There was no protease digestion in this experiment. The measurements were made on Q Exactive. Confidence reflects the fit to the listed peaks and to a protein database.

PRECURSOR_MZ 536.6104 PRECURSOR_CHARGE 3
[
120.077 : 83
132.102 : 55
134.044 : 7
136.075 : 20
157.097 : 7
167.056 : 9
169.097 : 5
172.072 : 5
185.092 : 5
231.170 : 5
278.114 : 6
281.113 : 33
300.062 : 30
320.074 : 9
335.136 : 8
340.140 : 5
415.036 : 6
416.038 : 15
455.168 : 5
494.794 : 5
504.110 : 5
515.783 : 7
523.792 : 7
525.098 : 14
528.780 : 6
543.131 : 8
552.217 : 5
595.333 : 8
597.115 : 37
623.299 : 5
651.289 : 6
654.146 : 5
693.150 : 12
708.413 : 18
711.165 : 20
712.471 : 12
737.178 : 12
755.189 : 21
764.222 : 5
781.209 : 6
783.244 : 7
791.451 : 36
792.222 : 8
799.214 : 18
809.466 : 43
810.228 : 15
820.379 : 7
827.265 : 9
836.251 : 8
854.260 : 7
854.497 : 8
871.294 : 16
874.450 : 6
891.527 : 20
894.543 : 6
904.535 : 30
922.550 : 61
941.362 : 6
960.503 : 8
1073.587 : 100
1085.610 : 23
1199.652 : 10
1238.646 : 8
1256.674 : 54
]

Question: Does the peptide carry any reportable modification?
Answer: None to report.

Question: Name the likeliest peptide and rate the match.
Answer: HRSTIITLYNGAFD
Certainty: very strong

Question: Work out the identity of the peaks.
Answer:
mz,ion
134.044,y_1
136.075,immonium Y
281.113,y_2
335.136,internal YNG
595.333,b_5
708.413,b_6
791.451,b_7-H2O
809.466,b_7
904.535,b_8-H2O
922.550,b_8
1085.610,b_9
1199.652,b_10
1256.674,b_11